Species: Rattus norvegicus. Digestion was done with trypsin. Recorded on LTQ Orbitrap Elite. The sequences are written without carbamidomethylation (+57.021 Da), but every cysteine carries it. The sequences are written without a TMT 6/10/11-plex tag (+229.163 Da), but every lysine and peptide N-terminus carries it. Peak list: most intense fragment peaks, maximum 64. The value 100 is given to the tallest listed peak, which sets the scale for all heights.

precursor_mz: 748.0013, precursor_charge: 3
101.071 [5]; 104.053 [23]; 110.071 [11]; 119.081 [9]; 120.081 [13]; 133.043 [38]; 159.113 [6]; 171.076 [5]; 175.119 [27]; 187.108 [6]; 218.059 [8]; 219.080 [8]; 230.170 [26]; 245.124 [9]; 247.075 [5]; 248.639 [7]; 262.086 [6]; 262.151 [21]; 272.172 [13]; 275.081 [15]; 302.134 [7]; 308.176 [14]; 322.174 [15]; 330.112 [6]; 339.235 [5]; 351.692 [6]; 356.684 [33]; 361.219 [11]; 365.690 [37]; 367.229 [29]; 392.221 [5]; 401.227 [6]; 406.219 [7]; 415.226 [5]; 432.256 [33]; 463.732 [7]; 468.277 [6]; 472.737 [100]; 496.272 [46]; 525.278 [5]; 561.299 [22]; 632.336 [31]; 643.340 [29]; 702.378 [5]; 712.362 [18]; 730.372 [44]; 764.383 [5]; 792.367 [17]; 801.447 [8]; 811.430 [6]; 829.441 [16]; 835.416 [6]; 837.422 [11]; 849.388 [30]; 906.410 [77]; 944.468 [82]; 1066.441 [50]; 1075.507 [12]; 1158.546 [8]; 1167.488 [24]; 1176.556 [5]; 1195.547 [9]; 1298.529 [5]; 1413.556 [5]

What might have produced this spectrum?
HEFSVDMTCGGCAEAVSR
Conf.: confident
Alternatives: n/a

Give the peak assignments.
b6^2+ = 472.737, b6 = 944.468, y9 = 906.410, y10 = 1066.441, b2 = 496.272, b4 = 730.372, C(cam) immonium = 133.043, b4^2+ = 365.690, b4-18^2+ = 356.684, y4 = 432.256, y6 = 632.336, y8 = 849.388, b3 = 643.340, b1 = 367.229, y1 = 175.119, whole tag = 230.170, y11 = 1167.488, M immonium = 104.053, y5 = 561.299, y2 = 262.151, b4-18 = 712.362, y7 = 792.367, b5 = 829.441, b3^2+ = 322.174, internal-CGG = 275.081, F immonium = 120.081, b7 = 1075.507, y3 = 361.219, H immonium = 110.071, y2-17 = 245.124, internal-CG = 218.059, a5 = 801.447, internal-DM-28 = 219.080, b8-18 = 1158.546, b2^2+ = 248.639, internal-SVD = 302.134, b6-18^2+ = 463.732, b5-18^2+ = 406.219, internal-SV-28 = 159.113, b5-18 = 811.430, internal-TC = 262.086, internal-SV = 187.108, a2 = 468.277, b5^2+ = 415.226, a4 = 702.378, y12 = 1298.529, y13 = 1413.556, a1 = 339.235, internal-DM = 247.075, b8 = 1176.556

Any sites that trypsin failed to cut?
None.

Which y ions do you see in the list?
y1, y2, y3, y4, y5, y6, y7, y8, y9, y10, y11, y12 and y13.

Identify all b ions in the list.
b1, b2, b3, b4, b5, b6, b7 and b8.